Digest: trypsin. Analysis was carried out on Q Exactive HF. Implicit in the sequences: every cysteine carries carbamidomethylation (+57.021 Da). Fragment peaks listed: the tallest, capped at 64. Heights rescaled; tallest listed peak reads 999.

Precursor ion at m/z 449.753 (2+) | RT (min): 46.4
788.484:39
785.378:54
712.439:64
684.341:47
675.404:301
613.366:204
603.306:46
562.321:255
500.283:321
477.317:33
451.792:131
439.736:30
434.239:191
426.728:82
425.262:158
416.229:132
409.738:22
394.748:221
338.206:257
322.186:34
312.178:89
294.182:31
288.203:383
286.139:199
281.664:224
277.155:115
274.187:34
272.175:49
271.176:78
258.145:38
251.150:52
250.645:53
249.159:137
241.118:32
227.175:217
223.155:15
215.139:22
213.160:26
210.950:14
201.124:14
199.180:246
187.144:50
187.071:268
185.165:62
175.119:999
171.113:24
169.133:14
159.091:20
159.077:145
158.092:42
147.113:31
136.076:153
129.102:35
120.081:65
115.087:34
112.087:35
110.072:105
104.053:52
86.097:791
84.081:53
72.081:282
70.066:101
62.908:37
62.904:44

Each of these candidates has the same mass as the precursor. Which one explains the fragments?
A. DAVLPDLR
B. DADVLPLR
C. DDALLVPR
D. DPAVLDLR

Answer: A

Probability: 99%
Peak annotations: y1+ +R (175.119) | y2+ +L (288.203) | y4+ +PD (500.283) | y4++ (250.645) | y5+ +L (613.366) | y6+ +V (712.439) | b2+ +DA (187.071) | b3+ +V (286.139) | y1-NH3+ (158.092) | y2-NH3+ (271.176) | a2+ (159.077) | a3+ (258.145) | internal-AV (171.113) | internal-VL-CO (185.165) | internal-VL (213.160) | immonium P (70.066) | immonium V (72.081) | immonium L/I (86.097) | immonium R-NH3 (112.087)